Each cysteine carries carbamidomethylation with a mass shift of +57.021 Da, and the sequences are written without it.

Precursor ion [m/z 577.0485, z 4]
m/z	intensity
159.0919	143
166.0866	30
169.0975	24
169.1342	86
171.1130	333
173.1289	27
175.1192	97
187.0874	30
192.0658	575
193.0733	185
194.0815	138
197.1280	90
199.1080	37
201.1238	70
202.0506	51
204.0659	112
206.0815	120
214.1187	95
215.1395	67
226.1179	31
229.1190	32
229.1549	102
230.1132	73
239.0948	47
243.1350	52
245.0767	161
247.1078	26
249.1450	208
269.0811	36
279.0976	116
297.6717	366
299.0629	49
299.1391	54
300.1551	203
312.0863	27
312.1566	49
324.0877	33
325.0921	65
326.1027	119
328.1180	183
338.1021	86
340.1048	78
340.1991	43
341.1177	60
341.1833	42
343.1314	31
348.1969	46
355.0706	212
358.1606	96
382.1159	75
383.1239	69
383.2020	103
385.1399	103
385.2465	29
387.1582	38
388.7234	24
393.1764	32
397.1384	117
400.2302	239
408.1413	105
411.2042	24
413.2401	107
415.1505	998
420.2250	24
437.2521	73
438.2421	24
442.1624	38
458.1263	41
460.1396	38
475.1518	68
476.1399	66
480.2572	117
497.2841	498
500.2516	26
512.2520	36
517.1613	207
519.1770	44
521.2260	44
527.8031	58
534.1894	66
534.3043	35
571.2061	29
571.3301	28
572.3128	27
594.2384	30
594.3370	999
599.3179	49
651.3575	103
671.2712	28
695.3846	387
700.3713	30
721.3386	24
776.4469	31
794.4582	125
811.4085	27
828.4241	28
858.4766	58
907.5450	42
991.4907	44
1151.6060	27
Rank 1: AVELWTQYYDELVTPPPQR
Estimated probability: 0.99
Mods: none | Formula: C107H157N25O32 | Monoisotopic mass: 2304.1426 Da | Mass error: +9.6 ppm | Bonds covered: 15 of 18 | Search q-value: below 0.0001 | From protein: Vitellogenin B (A0A4Y5R7W2) | Residues whose order the peaks leave open: A1-V2, D10-E11, P17-Q18
Interpreted peaks: 175.1192 = y1 +R, 400.2302 = y3 +PQ, 497.2841 = y4 +P, 249.1450 = y4++, 594.3370 = y5 +P, 297.6717 = y5++, 695.3846 = y6 +T, 348.1969 = y6++, 794.4582 = y7 +V, 907.5450 = y8 +L, 1151.6060 = y10 +DE, 171.1130 = b2 +AV, 300.1551 = b3 +E, 413.2401 = b4 +L, 599.3179 = b5 +W, 700.3713 = b6 +T, 828.4241 = b7 +Q, 991.4907 = b8 +Y, 383.2020 = y3-NH3, 480.2572 = y4-NH3, 776.4469 = y7-H2O, 388.7234 = y7-H2O++, 811.4085 = b7-NH3, 385.2465 = a4, 358.1606 = internal DEL, 393.1764 = internal TQY, 408.1413 = internal YDE, 420.2250 = internal PPPQ, 442.1624 = internal YYD, 521.2260 = internal YDEL, 571.2061 = internal YYDE, 159.0919 = immonium W

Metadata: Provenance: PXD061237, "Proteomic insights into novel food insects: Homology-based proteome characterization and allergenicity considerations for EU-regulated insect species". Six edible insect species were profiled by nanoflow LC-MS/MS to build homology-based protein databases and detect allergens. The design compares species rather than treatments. Sample conditions: material: dried whole insect powder. The digest was prepared with trypsin. Tandem mass spectra were obtained on Q Exactive HF.